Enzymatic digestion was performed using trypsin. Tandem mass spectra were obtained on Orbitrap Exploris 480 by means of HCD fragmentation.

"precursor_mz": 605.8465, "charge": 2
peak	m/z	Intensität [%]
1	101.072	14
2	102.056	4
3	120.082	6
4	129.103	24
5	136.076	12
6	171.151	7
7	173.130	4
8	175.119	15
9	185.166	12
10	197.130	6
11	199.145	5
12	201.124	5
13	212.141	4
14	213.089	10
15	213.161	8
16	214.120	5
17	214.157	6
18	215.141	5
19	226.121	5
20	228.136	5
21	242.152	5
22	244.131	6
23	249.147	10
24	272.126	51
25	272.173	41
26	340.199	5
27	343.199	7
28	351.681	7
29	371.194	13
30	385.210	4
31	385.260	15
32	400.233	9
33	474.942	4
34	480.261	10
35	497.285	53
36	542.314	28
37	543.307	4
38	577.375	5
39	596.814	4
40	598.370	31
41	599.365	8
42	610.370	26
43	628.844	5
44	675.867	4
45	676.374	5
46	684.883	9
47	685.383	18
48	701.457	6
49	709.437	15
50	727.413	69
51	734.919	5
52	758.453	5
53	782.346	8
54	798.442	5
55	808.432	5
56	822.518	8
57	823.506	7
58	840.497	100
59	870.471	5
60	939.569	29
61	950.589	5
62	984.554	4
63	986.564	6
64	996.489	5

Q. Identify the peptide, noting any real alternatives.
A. GDVLVENVIPR
Confidence: very strong
Could also be: none close

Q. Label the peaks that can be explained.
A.
727.413 → y6+
272.126 → b3+
272.173 → y2+
598.370 → y5+
939.569 → y8+
175.119 → y1+
385.260 → y3+
244.131 → a3+
808.432 → b8-H2O+
102.056 → Imm-E
385.210 → b4+

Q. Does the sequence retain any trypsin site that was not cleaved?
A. None.

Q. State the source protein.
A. UDP-N-acetylglucosamine 1-carboxyvinyltransferase (murA, A0A6N7IRW1, Desulfofundulus thermobenzoicus), residues 249 to 259.